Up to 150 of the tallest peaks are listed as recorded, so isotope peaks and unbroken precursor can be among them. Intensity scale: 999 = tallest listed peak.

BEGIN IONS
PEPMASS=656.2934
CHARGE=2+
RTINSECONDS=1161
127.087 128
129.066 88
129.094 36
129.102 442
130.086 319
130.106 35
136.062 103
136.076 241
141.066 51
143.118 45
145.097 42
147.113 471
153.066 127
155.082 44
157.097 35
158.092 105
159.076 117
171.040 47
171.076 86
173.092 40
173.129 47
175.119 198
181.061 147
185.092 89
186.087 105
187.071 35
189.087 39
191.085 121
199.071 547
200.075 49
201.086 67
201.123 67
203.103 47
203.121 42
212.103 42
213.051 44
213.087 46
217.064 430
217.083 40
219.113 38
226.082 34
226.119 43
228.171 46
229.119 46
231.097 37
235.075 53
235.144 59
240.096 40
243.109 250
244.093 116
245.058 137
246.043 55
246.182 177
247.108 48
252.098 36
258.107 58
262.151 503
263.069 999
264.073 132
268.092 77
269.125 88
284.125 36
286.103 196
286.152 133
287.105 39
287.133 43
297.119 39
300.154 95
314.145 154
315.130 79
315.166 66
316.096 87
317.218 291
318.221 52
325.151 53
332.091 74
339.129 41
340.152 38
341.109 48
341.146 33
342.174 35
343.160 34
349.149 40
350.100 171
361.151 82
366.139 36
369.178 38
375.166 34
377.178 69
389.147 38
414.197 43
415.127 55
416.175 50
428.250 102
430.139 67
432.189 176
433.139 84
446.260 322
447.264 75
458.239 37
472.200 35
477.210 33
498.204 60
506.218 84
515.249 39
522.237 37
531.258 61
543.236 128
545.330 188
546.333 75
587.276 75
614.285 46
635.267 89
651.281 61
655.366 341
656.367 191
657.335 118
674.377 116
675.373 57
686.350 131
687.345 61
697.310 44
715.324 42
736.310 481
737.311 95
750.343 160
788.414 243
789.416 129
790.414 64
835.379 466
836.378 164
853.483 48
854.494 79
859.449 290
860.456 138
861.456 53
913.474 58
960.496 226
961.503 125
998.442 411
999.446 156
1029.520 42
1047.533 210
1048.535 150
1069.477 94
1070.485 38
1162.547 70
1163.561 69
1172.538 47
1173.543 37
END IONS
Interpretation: GANAYVTEEDSR
P(correct): 99%
Molecular formula: C53H82N16O23
Theoretical neutral mass: 1310.5739 Da
Explained intensity: 23%
Cleavages seen: 10 of 11
Protein match: Serine hydrolase BPHL (Bphl, Q8R164)
Protein positions: 163-174
Species: Mus musculus
Precursor neutral mass: 1310.572 Da
Cleavage: one end was not made by the enzyme
Annotation:
m/z 175.119: y1
m/z 262.151: y2
m/z 377.178: y3
m/z 506.218: y4
m/z 635.267: y5
m/z 736.310: y6
m/z 835.379: y7
m/z 998.442: y8
m/z 1069.477: y9
m/z 129.066: b2
m/z 243.109: b3
m/z 314.145: b4
m/z 477.210: b5
m/z 158.092: y1-NH3
m/z 226.082: b3-NH3
m/z 297.119: b4-NH3
m/z 286.152: a4
m/z 349.149: internal NAY
m/z 136.076: imm(Y)
m/z 737.311: y6 M+1
m/z 836.378: y7 M+1
m/z 999.446: y8 M+1
m/z 1070.485: y9 M+1

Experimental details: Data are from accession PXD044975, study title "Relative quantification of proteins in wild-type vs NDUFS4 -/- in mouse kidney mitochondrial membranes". The material is from Mus musculus. Cleavage enzyme: trypsin. Spectra were recorded on Q Exactive HF using HCD fragmentation.